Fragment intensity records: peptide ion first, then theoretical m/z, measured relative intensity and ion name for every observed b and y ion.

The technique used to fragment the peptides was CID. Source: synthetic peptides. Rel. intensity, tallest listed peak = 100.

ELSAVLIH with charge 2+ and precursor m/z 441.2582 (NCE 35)
-----
[382.245,100] <y(3)+>
[481.313,35] <y(4)+>
[639.382,19] <y(6)+>
[269.161,17] <y(2)+>
[320.195,17] <y(6)++>
[243.134,6] <b(2)+>
[552.350,6] <y(5)+>
[156.077,4] <y(1)+>
[401.203,2] <b(4)+>
[500.271,2] <b(5)+>
-----

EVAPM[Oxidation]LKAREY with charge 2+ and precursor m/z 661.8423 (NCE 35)
-----
[512.268,100] <y(8)++>
[547.787,50] <y(9)++>
[571.305,22] <b(10)++>
[538.262,20] <y(4)+>
[1023.529,20] <y(8)+>
[597.321,14] <y(10)++>
[506.784,8] <b(9)++>
[779.441,8] <y(6)+>
[467.225,7] <y(3)+>
[666.357,7] <y(5)+>
[1094.566,5] <y(9)+>
[463.742,4] <y(7)++>
[229.118,3] <b(2)+>
[926.476,3] <y(7)+>
[300.155,1] <b(3)+>
[390.224,1] <y(6)++>
[856.460,1] <b(8)+>
-----

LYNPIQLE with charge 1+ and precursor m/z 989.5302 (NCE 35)
-----
[842.477,100] <b(7)+>
[599.340,75] <y(5)+>
[729.393,61] <b(6)+>
[713.383,29] <y(6)+>
[601.334,10] <b(5)+>
[389.203,4] <y(3)+>
[391.198,4] <b(3)+>
[488.250,3] <b(4)+>
[876.446,2] <y(7)+>
[502.287,1] <y(4)+>
-----

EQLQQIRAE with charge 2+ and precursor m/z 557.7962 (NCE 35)
-----
[375.199,100] <y(3)+>
[616.341,42] <y(5)+>
[488.283,33] <y(4)+>
[744.400,22] <y(6)+>
[484.270,21] <b(8)++>
[857.484,14] <y(7)+>
[429.246,12] <y(7)++>
[219.098,10] <y(2)+>
[740.394,9] <b(6)+>
[896.495,6] <b(7)+>
[258.108,5] <b(2)+>
[371.193,4] <b(3)+>
[372.704,4] <y(6)++>
[493.275,4] <y(8)++>
[499.251,4] <b(4)+>
[627.310,4] <b(5)+>
[448.751,2] <b(7)++>
[967.532,2] <b(8)+>
-----

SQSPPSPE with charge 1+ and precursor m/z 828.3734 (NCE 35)
-----
[526.251,100] <y(5)+>
[613.283,35] <y(6)+>
[584.267,24] <b(6)+>
[429.198,3] <y(4)+>
[245.113,2] <y(2)+>
[681.320,2] <b(7)+>
-----

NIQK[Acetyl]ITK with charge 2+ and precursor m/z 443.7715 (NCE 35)
-----
[659.409,100] <y(5)+>
[228.134,26] <b(2)+>
[531.350,14] <y(4)+>
[386.750,13] <y(6)++>
[740.430,12] <b(6)+>
[248.160,6] <y(2)+>
[639.382,6] <b(5)+>
[147.113,4] <y(1)+>
[356.193,4] <b(3)+>
[361.245,4] <y(3)+>
[526.298,3] <b(4)+>
[330.208,2] <y(5)++>
[772.493,1] <y(6)+>
-----

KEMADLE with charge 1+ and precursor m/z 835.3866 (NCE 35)
-----
[688.333,100] <b(6)+>
[575.249,16] <b(5)+>
[389.185,6] <b(3)+>
[447.209,6] <y(4)+>
[707.292,1] <y(6)+>
-----

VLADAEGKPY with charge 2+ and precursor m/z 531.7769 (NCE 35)
-----
[656.325,100] <b(7)+>
[850.394,88] <y(8)+>
[784.420,60] <b(8)+>
[279.134,52] <y(2)+>
[182.081,30] <y(1)+>
[599.304,30] <b(6)+>
[464.250,27] <y(4)+>
[664.330,25] <y(6)+>
[213.160,22] <b(2)+>
[593.293,20] <y(5)+>
[779.357,20] <y(7)+>
[470.261,12] <b(5)+>
[482.243,12] <y(9)++>
[399.224,10] <b(4)+>
[425.701,10] <y(8)++>
[284.197,8] <b(3)+>
[441.240,8] <b(9)++>
[297.150,5] <y(5)++>
[407.229,5] <y(3)+>
[963.478,2] <y(9)+>
-----